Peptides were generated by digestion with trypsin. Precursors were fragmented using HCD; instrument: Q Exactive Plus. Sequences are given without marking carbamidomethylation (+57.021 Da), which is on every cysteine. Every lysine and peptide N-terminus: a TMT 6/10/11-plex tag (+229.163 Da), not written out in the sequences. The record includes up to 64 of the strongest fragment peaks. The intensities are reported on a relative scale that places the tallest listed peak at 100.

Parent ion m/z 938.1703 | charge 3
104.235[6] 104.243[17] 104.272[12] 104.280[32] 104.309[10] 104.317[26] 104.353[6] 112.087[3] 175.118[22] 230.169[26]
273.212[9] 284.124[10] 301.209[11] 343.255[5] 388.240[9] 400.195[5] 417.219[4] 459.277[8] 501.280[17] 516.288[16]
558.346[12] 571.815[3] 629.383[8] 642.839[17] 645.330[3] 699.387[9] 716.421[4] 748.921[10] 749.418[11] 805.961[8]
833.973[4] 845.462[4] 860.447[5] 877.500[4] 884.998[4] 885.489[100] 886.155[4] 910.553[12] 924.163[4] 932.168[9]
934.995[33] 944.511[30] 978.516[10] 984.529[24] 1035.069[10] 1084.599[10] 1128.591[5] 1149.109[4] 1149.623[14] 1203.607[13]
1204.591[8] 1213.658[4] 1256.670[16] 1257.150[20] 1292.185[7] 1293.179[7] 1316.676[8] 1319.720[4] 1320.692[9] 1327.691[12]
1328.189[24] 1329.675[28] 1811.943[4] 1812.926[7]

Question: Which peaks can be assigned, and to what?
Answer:
* 112.087 = immonium R-NH3
* 175.118 = y1
* 230.169 = intact tag
* 273.212 = a1
* 284.124 = internal PGE
* 301.209 = b1
* 388.240 = b2
* 400.195 = y4-NH3
* 417.219 = y4
* 459.277 = b3
* 501.280 = b8++
* 516.288 = y5
* 558.346 = b4
* 629.383 = b5
* 642.839 = b11++
* 645.330 = y6
* 699.387 = b12++
* 716.421 = b6
* 748.921 = b13++
* 749.418 = b13++ 13C
* 833.973 = b15++
* 845.462 = b7
* 877.500 = b16++
* 932.168 = parent-H2O+++
* 934.995 = b17++
* 944.511 = y9
* 978.516 = b18++
* 984.529 = y19++
* 1035.069 = b19++
* 1084.599 = b20++
* 1149.109 = b21++
* 1203.607 = y12
* 1256.670 = y25++
* 1316.676 = y13
* 1319.720 = b25++
* 1811.943 = y18

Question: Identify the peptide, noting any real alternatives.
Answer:
1) ASAVASERPGELVLGSDSLVEVGGQR (almost certain)

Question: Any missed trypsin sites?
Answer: Missed cleavages: none.

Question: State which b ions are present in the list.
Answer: b1, b2, b3, b4, b5, b6, b7, b8, b11, b12, b13, b15, b16, b17, b18, b19, b20, b21 and b25.